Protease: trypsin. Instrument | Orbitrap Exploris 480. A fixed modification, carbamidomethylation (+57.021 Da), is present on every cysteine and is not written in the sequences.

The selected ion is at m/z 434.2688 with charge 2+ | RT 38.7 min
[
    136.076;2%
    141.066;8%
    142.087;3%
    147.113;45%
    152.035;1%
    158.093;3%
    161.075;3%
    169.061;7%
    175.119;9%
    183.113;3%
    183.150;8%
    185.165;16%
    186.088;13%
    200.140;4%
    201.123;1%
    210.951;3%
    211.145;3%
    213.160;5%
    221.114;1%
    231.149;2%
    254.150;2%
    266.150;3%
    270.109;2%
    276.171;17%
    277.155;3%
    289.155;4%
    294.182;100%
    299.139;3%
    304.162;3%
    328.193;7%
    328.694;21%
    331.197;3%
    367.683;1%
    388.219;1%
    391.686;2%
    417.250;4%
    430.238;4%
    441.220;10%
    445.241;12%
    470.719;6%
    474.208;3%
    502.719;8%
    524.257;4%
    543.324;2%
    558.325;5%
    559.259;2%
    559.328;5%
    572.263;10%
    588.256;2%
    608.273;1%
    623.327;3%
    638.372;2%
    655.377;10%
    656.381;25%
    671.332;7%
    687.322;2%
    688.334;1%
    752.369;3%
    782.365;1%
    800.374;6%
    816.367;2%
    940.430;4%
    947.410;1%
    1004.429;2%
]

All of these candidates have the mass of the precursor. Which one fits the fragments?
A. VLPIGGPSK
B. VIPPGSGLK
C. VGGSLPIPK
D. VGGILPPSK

A
A count of matched b and y ions gives 8 for A, 5 for B, 1 for C and 2 for D.

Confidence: high
Peaks accounted for: {"y1": 147.113, "a2": 185.165, "b2": 213.160, "y7++": 328.193, "y3": 331.197, "y4": 388.219, "y5": 445.241, "y6": 558.325, "y7": 655.377}